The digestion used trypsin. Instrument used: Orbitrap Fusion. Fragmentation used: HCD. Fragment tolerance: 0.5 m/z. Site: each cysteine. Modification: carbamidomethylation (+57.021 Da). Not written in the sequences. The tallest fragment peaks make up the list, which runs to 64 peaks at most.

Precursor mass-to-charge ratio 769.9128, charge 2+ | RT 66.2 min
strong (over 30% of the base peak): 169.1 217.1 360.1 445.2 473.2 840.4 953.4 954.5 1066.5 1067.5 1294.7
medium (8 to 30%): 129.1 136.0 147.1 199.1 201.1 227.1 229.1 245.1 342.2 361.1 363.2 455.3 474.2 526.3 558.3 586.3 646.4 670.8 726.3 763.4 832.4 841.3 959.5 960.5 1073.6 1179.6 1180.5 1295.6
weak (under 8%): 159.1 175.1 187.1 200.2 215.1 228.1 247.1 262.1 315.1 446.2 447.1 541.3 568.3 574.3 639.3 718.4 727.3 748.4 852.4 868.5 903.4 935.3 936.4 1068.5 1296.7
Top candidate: LMDIIINSLYTDK (99%)
Modified residues: none; Monoisotopic mass: 1537.8062 Da; Precursor error: +3.2 ppm; Share of listed intensity explained: 74%; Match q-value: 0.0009; Observed mass: 1537.811 Da; Order not fixed by the main ion series: L1-M2
Annotation: b3 = 360.1; y9 = 1066.5; y8 = 953.4; y11 = 1294.7; a2 = 217.1; y7 = 840.4; y9 M+1 = 1067.5; b4 = 473.2; y8 M+1 = 954.5; a4 = 445.2; y11 M+1 = 1295.6; b2 = 245.1; y4 = 526.3; y10 = 1179.6; y7 M+1 = 841.3; y6 = 726.3; b5 = 586.3; b3-H2O = 342.2; y3 = 363.2; Y immonium = 136.0; a5 = 558.3; b3 M+1 = 361.1; y1-H2O = 129.1; b4 M+1 = 474.2; b2-H2O = 227.1; y1 = 147.1; b4-H2O = 455.3; y10 M+1 = 1180.5; y6 M+1 = 727.3; y2 = 262.1; y5 = 639.3; y8-H2O = 935.3; b5-H2O = 568.3